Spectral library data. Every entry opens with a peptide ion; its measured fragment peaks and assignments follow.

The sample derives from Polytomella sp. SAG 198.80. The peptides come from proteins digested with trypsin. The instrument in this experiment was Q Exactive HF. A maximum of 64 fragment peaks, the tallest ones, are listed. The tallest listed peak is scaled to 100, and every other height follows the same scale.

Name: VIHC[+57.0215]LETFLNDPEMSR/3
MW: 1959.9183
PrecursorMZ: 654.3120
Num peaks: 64
120.080 16 Imm-F
129.101 11
136.075 13
175.118 8 y1+
187.143 8
215.138 7
248.159 5
249.089 9
265.117 12
376.148 6
393.188 7 y3+
409.229 15
412.217 6
464.208 6
475.284 13
480.266 9
499.296 22
510.253 12
514.775 8
525.278 8
559.285 8
567.312 12
574.354 20
590.315 11
593.342 13
599.304 6
609.258 5
614.321 30
619.282 100 y5+
628.345 6
630.331 14
639.352 10
645.333 18
684.364 7
707.358 25
727.397 44
730.366 12
734.308 9 y6+
737.408 19
752.373 13 b6+
775.388 6
798.443 85
808.432 41
824.441 50
831.317 7 y7-NH3+
835.415 60
848.342 33 y7+
853.417 32 b7+
859.413 18
881.471 31
895.476 17
900.435 20
911.402 10
945.472 17
954.529 17
972.491 26
982.475 19 b8-H2O+
1028.540 35
1059.529 69
1061.507 20
1092.527 29
1137.586 27
1187.603 34
1325.656 32
P(correct): 0.99

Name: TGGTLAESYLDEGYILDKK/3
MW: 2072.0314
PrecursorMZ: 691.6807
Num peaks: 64
129.101 3 y1-H2O+
136.075 7 Imm-Y
159.076 6 b2+
201.086 3 int. AE
216.097 5 b3+
223.106 3
254.148 3
275.206 8 y2+
288.117 3 int. AES
299.133 5 b4-H2O+
301.185 3
317.143 3 b4+
384.221 3
390.231 10 y3+
412.217 5 b5-H2O+
465.191 8
474.258 3 y8-H2O++
483.253 5 b6-H2O+
503.315 17 y4+
553.264 2
569.289 3
578.240 3
597.314 6 y10++
612.287 4 b7-H2O+
614.321 52
616.402 14 y5+
658.865 5
663.311 4
672.345 5
681.315 8
687.373 3
699.319 4 b8-H2O+
704.315 2
709.361 4
711.354 6
715.880 6
722.362 8 y12++
747.883 4
777.875 4 y13-H2O++
779.461 5 y6+
787.375 4
800.453 9
822.402 13 y14++
824.451 3
830.394 6
834.400 4
836.483 37 y7+
862.389 5 b9-H2O+
871.490 13
879.436 6
888.438 4
923.461 3
947.507 5 y8-H2O+
962.447 4
965.524 38 y8+
1007.528 32
1062.527 11 y9-H2O+
1080.548 100 y9+
1090.545 6
1175.599 12 y10-H2O+
1193.629 78 y10+
1356.684 33 y11+
1443.716 46 y12+
1572.762 22 y13+
P(correct): 0.99

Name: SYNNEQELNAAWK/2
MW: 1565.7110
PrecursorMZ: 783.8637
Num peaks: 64
129.103 12 y1-H2O+
130.087 5 y1-NH3+
136.076 12 Imm-Y
147.113 11 y1+
175.119 11
210.026 5
223.108 51 a2+
229.093 9 int. NN
230.112 8
251.102 12 b2+
274.188 7
278.114 6 int. YN
299.172 6 int. LNA
316.165 7 y2-NH3+
333.192 38 y2+
341.120 15
387.196 9 y3-NH3+
404.231 21 y3+
418.237 23
447.159 5
459.161 5
462.166 5 b4-NH3+
466.277 6
467.167 9
471.294 13
475.270 33 y4+
499.244 5
517.272 18
525.251 7
539.245 14
573.198 9
575.289 14
581.313 11
589.312 53 y5+
591.202 13 b5-NH3+
627.287 10
630.358 9
644.333 24
655.313 9
657.209 9
684.283 26
690.382 17
697.399 30
702.389 70 y6+
717.387 41
750.924 44
757.307 13
813.415 17 y7-H2O+
831.444 85 y7+
864.452 35
868.450 23
942.469 77 y8-NH3+
959.494 100 y8+
985.420 19
993.490 45
1016.503 22
1025.500 19
1052.543 25
1070.521 29 y9-H2O+
1088.523 47 y9+
1104.550 24
1121.563 41
1202.568 83 y10+
1337.672 49
P(correct): 0.99

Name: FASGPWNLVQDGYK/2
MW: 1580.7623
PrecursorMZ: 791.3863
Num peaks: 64
120.081 8 Imm-F
129.102 4 y1-H2O+
136.076 3 Imm-Y
138.055 2
147.112 3 y1+
173.128 2
175.119 3
191.117 4 a2+
201.122 2
219.079 2
219.113 4 b2+
284.138 2
310.175 3 y2+
367.198 9 y3+
390.197 4
398.181 5 int. PWN
455.199 2 int. GPWN
482.228 8 y4+
487.210 3
492.235 3
497.207 3
504.239 5
511.263 3 int. PWNL
525.206 3
547.300 3
551.249 3
565.298 2
568.292 3
593.255 9 y5-NH3+
605.323 12
610.285 26 y5+
630.325 2
638.296 3
647.348 2
654.503 3
660.357 5
672.336 3
709.348 40 y6+
720.353 8
738.378 5
764.377 6
772.379 4
774.355 7
794.415 7
800.419 5
809.394 15
822.435 29 y7+
833.428 11
840.468 12
873.430 5 b8+
881.449 32
904.459 18
931.466 5
936.468 46 y8+
969.528 6
972.961 6
991.504 28
994.530 27
1106.522 26
1122.553 39 y9+
1177.561 41
1219.608 22 y10+
1352.655 26
1363.636 100
P(correct): 0.99